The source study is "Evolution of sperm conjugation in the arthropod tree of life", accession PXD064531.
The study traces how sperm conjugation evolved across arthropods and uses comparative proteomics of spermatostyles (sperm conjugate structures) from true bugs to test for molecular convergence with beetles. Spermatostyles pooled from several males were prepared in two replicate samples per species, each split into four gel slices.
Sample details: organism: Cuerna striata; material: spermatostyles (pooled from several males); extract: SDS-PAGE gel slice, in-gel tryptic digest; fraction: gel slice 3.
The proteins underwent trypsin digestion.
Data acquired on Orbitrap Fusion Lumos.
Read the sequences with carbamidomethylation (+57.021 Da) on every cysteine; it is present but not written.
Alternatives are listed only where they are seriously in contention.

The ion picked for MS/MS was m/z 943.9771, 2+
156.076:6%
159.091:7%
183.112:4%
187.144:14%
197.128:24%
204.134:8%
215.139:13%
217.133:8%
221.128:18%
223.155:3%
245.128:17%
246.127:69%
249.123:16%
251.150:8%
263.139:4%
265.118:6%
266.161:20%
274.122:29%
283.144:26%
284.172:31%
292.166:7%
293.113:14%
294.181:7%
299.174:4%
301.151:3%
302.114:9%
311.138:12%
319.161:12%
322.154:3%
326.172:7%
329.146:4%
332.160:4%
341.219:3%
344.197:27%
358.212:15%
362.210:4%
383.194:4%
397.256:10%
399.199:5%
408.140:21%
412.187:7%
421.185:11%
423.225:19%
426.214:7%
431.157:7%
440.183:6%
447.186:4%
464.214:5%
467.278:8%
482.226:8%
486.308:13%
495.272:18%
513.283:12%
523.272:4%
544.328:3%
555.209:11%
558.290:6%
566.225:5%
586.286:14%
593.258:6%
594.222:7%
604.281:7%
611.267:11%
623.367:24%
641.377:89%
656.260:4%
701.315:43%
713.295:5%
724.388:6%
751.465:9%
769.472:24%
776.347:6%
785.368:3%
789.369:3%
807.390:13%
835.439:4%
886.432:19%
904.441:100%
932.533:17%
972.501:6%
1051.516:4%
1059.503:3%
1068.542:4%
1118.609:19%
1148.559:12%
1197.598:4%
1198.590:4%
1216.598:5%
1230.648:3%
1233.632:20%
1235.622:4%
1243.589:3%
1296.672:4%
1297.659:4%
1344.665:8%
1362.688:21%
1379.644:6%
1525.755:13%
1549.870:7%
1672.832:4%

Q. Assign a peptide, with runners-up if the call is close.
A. ITFYEDWYKPFLHK (99%)

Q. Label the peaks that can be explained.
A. 159.091 imm(W), 187.144 a2, 197.128 b2-H2O, 215.139 b2, 266.161 y2-H2O, 284.172 y2, 344.197 b3-H2O, 358.212 int. PFL, 362.210 b3, 397.256 y3, 408.140 int. YED, 412.187 int. TFY, 431.157 int. EDW, 440.183 int. FYE, 486.308 int. KPFL, 495.272 int. PFLH, 544.328 y4, 555.209 int. FYED, 594.222 int. YEDW, 641.377 y5, 769.472 y6, 932.533 y7, 1118.609 y8, 1216.598 y9-NH3, 1233.632 y9, 1344.665 y10-H2O, 1362.688 y10, 1525.755 y11, 1672.832 y12
Probable second peptide in the scan: AGAEYVVESTGVFTTIDK (2+), giving 329.146 b4, 724.388 y6, 1197.598 y11, 1296.672 y12